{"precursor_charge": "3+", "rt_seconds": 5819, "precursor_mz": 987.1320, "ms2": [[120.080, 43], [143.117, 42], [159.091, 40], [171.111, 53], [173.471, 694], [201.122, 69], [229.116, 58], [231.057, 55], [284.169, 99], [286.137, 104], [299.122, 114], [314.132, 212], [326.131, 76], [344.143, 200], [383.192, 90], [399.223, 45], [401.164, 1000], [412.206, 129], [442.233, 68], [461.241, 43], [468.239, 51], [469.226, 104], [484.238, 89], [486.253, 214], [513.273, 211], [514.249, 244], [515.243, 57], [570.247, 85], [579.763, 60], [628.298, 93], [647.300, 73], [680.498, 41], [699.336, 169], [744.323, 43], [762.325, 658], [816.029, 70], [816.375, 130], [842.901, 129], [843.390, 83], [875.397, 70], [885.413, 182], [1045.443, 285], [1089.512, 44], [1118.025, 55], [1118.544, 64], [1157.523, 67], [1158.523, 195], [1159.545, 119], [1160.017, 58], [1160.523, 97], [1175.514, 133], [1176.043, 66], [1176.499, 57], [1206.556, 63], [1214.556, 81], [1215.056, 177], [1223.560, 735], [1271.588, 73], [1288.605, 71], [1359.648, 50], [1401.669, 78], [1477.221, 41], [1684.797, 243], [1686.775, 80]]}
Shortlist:
1. DDLGLPN[Deamidated]GLTYDPQTSLLC[Carbamidomethyl]WADAGTHK, 0.95
Mods: deamidation on N7 and carbamidomethylation on C19
Mass error: +1.2 ppm
Bonds covered: 14 of 26
Residues the ladder does not order: P6-Y11, P13-L17, G24-T25, H26-K27
Peak annotations: b4+ (401.164), y22++ (1223.560), y9+ (1045.443), b5+ (514.249), y15+ (1684.797), a5+ (486.253), y5+ (513.273), b3+ (344.143), y10+ (1158.523), y8+ (885.413), y22-NH3++ (1215.056), y7+ (699.336), y15++ (842.901), int(DLG) (286.137), y2+ (284.169), b11+ (1160.523), y6+ (628.298), int(GLPN[Deamidated]) (383.192), int(PN[Deamidated]GLT) (484.238), y22-H2O++ (1214.556), b3-H2O+ (326.131), int(PN[Deamidated]GLTY) (647.300), y23-NH3++ (1271.588), int(SL) (201.122), y4+ (442.233), y10++ (579.763), int(DL) (229.116), b2+ (231.057), int(LG) (171.111), int(DLGL) (399.223), int(LG-CO) (143.117), immonium W (159.091)

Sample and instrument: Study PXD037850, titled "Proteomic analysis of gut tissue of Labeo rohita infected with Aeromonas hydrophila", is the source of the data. The sample was sourced from Labeo rohita. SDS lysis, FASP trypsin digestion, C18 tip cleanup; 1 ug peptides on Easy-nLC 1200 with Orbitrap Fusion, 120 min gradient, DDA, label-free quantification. Sample conditions: material: intestine tissue; treatment: vehicle (PBS injection); time: 48 hours post infection. Digest: trypsin. Instrument: Orbitrap Fusion, HCD.